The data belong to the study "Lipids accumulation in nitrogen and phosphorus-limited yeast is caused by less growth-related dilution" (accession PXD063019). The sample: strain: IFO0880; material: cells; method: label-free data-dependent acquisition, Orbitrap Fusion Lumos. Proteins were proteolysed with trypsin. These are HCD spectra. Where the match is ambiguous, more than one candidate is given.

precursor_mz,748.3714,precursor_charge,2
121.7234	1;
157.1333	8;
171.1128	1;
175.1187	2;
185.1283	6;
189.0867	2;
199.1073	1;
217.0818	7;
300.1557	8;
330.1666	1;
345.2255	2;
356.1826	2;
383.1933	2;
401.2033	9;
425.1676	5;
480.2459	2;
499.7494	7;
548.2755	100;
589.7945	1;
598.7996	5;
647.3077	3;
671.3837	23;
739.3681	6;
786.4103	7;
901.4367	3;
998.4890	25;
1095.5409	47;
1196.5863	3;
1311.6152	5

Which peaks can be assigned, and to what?
y1 (175.12) | y3 (345.23) | y6 (671.38) | y7 (786.41) | y8 (901.44) | y9 (998.49) | y9(2+) (499.75) | y10 (1095.54) | y10(2+) (548.28) | y11 (1196.59) | y11(2+) (598.80) | y12 (1311.62) | b2 (185.13) | b3 (300.16) | b4 (401.20) | y11-H2O(2+) (589.79) | y12-H2O(2+) (647.31) | b4-H2O (383.19) | b5-H2O (480.25) | a2 (157.13) | precursor-H2O(2+) (739.37) | internal GI (171.11) | internal DT-CO (189.09) | internal TP (199.11) | internal DT (217.08) | internal LDT (330.17) | internal PPDD (425.17)

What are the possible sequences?
ALDTPPDDPTQGIR
Assignment confidence: firm, 99%

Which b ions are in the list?
b2, b3 and b4.

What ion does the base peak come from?
The peak at m/z 548.2755 is y10(2+): the last 10 residues (PPDDPTQGIR), charge 2+.

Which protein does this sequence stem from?
RRM domain-containing protein (AAT19DRAFT_10641, A0A2S9ZZD8, Rhodotorula toruloides), residues 180 to 193; it is shared, with other genes numbering 1.

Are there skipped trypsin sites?
No site was missed.